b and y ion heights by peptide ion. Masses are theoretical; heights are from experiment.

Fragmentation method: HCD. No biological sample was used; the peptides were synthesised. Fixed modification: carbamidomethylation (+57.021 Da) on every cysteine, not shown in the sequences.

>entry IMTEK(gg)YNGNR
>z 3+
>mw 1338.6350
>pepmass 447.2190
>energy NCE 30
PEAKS
1. mz[175.119]=140 y1
2. mz[245.132]=160 b2
3. mz[289.162]=60 y2
4. mz[346.183]=559 y3
5. mz[433.217]=340 y6(2+)
6. mz[460.226]=809 y4
7. mz[475.222]=20 b4
8. mz[497.737]=80 b7(2+)
9. mz[548.263]=470 y8(2+)
10. mz[613.783]=140 y9(2+)
11. mz[623.290]=999 y5
12. mz[865.427]=390 y6
13. mz[880.423]=30 b6
14. mz[994.470]=170 y7
15. mz[1095.518]=70 y8

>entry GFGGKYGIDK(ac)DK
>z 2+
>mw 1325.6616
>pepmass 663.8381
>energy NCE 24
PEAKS
1. mz[147.113]=230 y1
2. mz[205.097]=110 b2
3. mz[262.140]=110 y2
4. mz[319.140]=90 b4
5. mz[432.245]=330 y3
6. mz[447.235]=210 b5
7. mz[504.772]=150 y8(2+)
8. mz[533.272]=170 b10(2+)
9. mz[547.272]=280 y4
10. mz[561.793]=959 y10(2+)
11. mz[610.298]=400 b6
12. mz[635.327]=220 y11(2+)
13. mz[660.356]=40 y5
14. mz[717.378]=619 y6
15. mz[780.404]=130 b8
16. mz[880.441]=999 y7
17. mz[895.431]=310 b9
18. mz[1008.536]=40 y8
19. mz[1065.557]=180 y9
20. mz[1122.579]=310 y10
21. mz[1180.563]=290 b11

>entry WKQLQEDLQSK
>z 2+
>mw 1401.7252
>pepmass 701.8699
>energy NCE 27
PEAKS
1. mz[147.113]=110 y1
2. mz[234.145]=320 y2
3. mz[315.182]=569 b2
4. mz[362.203]=120 y3
5. mz[443.240]=400 b3
6. mz[464.730]=10 b7(2+)
7. mz[475.287]=280 y4
8. mz[521.272]=20 b8(2+)
9. mz[544.783]=30 y9(2+)
10. mz[556.324]=120 b4
11. mz[585.301]=20 b9(2+)
12. mz[590.314]=160 y5
13. mz[608.830]=549 y10(2+)
14. mz[628.817]=30 b10(2+)
15. mz[719.357]=270 y6
16. mz[813.425]=60 b6
17. mz[847.416]=330 y7
18. mz[928.452]=120 b7
19. mz[960.500]=559 y8
20. mz[1041.536]=60 b8
21. mz[1088.558]=999 y9
22. mz[1169.595]=120 b9
23. mz[1216.653]=40 y10
24. mz[1256.627]=50 b10

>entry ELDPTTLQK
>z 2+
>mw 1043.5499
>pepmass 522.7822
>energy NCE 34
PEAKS
1. mz[147.113]=220 y1
2. mz[243.134]=110 b2
3. mz[275.171]=190 y2
4. mz[344.205]=579 y6(2+)
5. mz[358.161]=10 b3
6. mz[388.255]=190 y3
7. mz[401.719]=20 y7(2+)
8. mz[489.303]=280 y4
9. mz[590.351]=330 y5
10. mz[657.309]=10 b6
11. mz[687.404]=999 y6
12. mz[802.430]=350 y7
13. mz[915.515]=20 y8